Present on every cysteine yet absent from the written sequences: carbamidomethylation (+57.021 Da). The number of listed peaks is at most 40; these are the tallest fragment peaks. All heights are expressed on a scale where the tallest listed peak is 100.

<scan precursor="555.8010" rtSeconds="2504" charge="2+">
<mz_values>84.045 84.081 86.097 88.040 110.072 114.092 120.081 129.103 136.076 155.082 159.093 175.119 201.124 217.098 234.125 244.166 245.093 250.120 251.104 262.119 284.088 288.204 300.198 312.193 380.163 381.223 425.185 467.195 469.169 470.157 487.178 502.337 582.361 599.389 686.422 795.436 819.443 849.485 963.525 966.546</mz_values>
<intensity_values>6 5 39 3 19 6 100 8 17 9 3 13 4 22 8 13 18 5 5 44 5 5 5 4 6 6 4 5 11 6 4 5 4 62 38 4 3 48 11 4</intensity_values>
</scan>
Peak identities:
| m/z | ion |
|---|---|
| 175.119 | y1 |
| 288.204 | y2 |
| 502.337 | y4 |
| 599.389 | y5 |
| 300.198 | y5²⁺ |
| 686.422 | y6 |
| 849.485 | y7 |
| 963.525 | y8 |
| 262.119 | b2 |
| 425.185 | b3 |
| 582.361 | y5-NH3 |
| 245.093 | b2-NH3 |
| 234.125 | a2 |
| 251.104 | YS internal |
| 312.193 | PTI internal |
| 86.097 | L/I immonium |
| 120.081 | F immonium |
| 136.076 | Y immonium |
First choice: FNYSPTILR
Confidence in the match: confident
Mods: none; Molecular formula: C52H79N13O14; Mass error: +0.5 ppm; Bonds covered: 7 of 8; Measured neutral mass: 1109.587 Da; Residues whose order the peaks leave open: T6-I7

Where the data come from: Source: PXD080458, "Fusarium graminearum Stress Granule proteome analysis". Sample organism: Fusarium graminearum. Recorded for this sample: extract: stress granule-enriched fraction. Digest: trypsin. Measured on Q Exactive.